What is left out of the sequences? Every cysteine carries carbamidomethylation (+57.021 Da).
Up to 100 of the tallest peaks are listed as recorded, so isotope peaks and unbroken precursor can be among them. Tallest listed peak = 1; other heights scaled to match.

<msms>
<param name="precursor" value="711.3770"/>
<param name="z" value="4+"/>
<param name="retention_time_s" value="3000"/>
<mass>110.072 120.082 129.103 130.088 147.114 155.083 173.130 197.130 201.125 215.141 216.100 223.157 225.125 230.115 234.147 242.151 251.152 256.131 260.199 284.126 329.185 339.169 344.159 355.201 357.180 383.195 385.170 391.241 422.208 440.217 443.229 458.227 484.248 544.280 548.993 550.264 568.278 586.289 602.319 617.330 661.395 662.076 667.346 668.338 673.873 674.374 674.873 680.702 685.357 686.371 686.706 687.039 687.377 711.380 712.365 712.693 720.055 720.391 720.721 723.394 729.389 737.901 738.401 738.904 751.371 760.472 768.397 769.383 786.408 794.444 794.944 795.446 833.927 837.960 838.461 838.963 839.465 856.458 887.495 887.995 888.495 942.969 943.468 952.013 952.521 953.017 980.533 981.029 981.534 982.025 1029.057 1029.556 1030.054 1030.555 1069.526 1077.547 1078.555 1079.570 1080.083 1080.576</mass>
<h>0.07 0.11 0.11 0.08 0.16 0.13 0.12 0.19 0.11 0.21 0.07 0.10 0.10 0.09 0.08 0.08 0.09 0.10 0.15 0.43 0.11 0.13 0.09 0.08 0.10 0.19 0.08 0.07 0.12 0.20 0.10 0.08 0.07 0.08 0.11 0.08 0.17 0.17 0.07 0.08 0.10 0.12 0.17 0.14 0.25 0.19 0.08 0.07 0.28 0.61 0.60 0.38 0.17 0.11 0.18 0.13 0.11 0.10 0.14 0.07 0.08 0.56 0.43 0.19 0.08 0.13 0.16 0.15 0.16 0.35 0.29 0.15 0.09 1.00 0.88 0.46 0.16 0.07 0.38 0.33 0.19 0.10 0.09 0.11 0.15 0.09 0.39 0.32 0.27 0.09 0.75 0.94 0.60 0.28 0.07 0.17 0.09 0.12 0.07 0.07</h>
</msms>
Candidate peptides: {"EINTQVTPGEVSIQLRPGAEANFMLK": "high, 99%"}
Modifications: none
Elemental formula: C124H204N34O40S
Precursor error: +3.3 ppm
Bonds covered: 18 of 25
Protein match: Integrin beta-8 (ITGB8, P26012)
Residues: 113-138
Organism: Homo sapiens
Measured neutral mass: 2841.479 Da
Stretches of unproven order: E1-N3, P17-E20, A21-F23
Assignments:
837.96 y15(2+)
1029.56 y19(2+) M+1
838.46 y15(2+) M+1
1029.06 y19(2+)
686.37 y19(3+)
686.71 y19(3+) M+1
1030.05 y19(2+) M+2
737.90 y13(2+)
838.96 y15(2+) M+2
738.40 y13(2+) M+1
284.13 internal PGE
980.53 y18(2+)
887.50 y16(2+)
687.04 y19(3+) M+2
794.44 y14(2+)
888.00 y16(2+) M+1
981.03 y18(2+) M+1
794.94 y14(2+) M+1
1030.56 y19(2+) M+3
685.36 b6
981.53 y18(2+) M+2
673.87 y12(2+)
215.14 a2
440.22 b4-H2O
738.90 y13(2+) M+2
888.50 y16(2+) M+2
674.37 y12(2+) M+1
383.20 internal PGEV
586.29 b5
687.38 y19(3+) M+3
1077.55 y10
568.28 b5-H2O
667.35 b6-H2O
147.11 y1
786.41 b7
839.47 y15(2+) M+3
768.40 b7-H2O
795.45 y14(2+) M+2
952.52 y17(2+) M+1
769.38 b7-NH3
260.20 y2
720.72 y20(3+) M+2
339.17 b3-H2O
155.08 internal PG
173.13 internal VT-CO
1079.57 y20(2+)
120.08 imm F
720.06 y20(3+)
329.19 a3
952.01 y17(2+)
129.10 y1-H2O
201.13 internal VT
711.38 prec(4+)
225.13 b2-H2O
443.23 internal NTQV
357.18 b3
720.39 y20(3+) M+1
256.13 internal TPG
344.16 internal NTQ
953.02 y17(2+) M+2
1078.56 y10 M+1
230.12 internal TQ
242.15 internal IQ
729.39 y13-NH3(2+)
674.87 y12(2+) M+2
458.23 b4
130.09 y1-NH3
617.33 y11(2+)
355.20 internal VTPG
216.10 internal NT
1069.53 b10
723.39 y6
391.24 y3

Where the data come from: Organism of origin: Homo sapiens. Frag. method: HCD.